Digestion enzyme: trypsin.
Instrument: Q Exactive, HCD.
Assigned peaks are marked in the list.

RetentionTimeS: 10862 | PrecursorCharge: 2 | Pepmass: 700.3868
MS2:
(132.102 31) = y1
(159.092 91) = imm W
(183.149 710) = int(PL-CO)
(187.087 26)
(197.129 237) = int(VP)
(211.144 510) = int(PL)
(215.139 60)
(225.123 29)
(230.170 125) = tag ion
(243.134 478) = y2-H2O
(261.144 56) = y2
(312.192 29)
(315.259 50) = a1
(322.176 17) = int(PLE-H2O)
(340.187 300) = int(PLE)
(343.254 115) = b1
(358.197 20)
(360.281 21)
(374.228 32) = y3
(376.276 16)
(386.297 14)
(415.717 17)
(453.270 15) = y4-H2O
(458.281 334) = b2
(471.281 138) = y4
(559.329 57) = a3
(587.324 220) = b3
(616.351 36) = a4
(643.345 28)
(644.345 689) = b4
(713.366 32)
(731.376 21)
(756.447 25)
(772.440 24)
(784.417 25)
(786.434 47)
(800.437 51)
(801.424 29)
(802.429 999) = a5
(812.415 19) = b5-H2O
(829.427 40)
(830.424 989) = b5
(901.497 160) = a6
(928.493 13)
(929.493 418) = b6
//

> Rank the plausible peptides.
{"(tmt)-LDEGWVPLEI": 0.99}

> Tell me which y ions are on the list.
y1, y2, y3 and y4.